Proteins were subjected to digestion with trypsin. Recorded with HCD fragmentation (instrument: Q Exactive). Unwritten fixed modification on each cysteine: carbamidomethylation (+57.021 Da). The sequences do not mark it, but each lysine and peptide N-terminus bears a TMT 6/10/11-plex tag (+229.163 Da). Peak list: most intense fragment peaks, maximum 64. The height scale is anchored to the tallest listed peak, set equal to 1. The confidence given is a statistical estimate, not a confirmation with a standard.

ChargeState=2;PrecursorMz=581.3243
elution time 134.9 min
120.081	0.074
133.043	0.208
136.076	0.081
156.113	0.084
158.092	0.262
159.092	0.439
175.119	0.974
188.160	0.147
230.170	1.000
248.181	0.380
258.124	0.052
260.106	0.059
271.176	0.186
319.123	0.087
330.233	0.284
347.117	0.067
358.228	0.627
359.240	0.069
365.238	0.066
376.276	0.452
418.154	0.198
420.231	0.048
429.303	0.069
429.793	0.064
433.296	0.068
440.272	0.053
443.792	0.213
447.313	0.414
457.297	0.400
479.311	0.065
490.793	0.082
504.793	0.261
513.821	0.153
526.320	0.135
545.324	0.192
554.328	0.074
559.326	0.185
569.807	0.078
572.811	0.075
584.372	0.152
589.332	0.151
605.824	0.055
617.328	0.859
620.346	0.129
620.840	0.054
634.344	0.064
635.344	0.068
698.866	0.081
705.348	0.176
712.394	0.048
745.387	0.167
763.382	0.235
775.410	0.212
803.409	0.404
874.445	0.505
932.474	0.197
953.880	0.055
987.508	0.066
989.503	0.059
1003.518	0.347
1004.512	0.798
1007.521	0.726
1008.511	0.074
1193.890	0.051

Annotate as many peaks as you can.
{"175.119": "y1 +R", "359.240": "y3 +AL", "545.324": "y4 +W", "705.348": "y5 +C", "358.228": "b1 +Q", "457.297": "b2 +V", "617.328": "b3 +C", "803.409": "b4 +W", "874.445": "b5 +A", "158.092": "y1-NH3", "271.176": "y2-NH3", "440.272": "b2-NH3", "330.233": "a1", "429.303": "a2", "589.332": "a3", "775.410": "a4", "572.811": "p-NH3²⁺", "258.124": "int WA", "260.106": "int VC", "319.123": "int CW-CO", "347.117": "int CW", "418.154": "int CWA", "133.043": "imm. C(cam)", "159.092": "imm. W", "230.170": "tag ion"}

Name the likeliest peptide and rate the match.
1. QVCWALR, probability 99%